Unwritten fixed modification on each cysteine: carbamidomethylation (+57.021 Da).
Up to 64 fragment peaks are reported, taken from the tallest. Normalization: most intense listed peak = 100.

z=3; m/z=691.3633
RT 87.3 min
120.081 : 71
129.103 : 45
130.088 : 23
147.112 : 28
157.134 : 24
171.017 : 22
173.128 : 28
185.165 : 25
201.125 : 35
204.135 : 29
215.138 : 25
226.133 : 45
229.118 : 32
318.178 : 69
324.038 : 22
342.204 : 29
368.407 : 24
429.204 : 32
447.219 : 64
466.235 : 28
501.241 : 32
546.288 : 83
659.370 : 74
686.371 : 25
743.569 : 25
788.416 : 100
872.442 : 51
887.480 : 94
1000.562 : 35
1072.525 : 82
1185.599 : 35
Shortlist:
- SLKEEVGEEAIVELVENGK [0.99]
Modified residues: none
Calculated mass: 2071.0685 Da
Matched intensity: 77%
Cleavage: one end was not made by the enzyme
Residues whose order the peaks leave open: S1-L2, K3-V6, G7-E8
Peak labels:
120.081 : 71 unknown
129.103 : 45 y1-H2O
130.088 : 23 y1-NH3
147.112 : 28 y1
157.134 : 24 unknown
171.017 : 22 unknown
173.128 : 28 a2
185.165 : 25 unknown
201.125 : 35 b2
204.135 : 29 y2
215.138 : 25 unknown
226.133 : 45 unknown
229.118 : 32 internal EV
318.178 : 69 y3
324.038 : 22 unknown
342.204 : 29 internal IVE
368.407 : 24 unknown
429.204 : 32 y4-H2O
447.219 : 64 y4
466.235 : 28 unknown
501.241 : 32 b9 2+
546.288 : 83 y5
659.370 : 74 y6
686.371 : 25 b6
743.569 : 25 unknown
788.416 : 100 y7
872.442 : 51 b8
887.480 : 94 y8
1000.562 : 35 y9
1072.525 : 82 b10
1185.599 : 35 b11

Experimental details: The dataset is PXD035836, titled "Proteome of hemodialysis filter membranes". The specimen is from Homo sapiens. Experimental condition: material: hemodialysis membrane eluate; clinical group: end stage renal disease; treatment: hemodialysis; extract: chaotropic buffer elution; time: day 9; method: Orbitrap Exploris 480 with FAIMS. Proteins were digested with trypsin. The fragmentation method was HCD.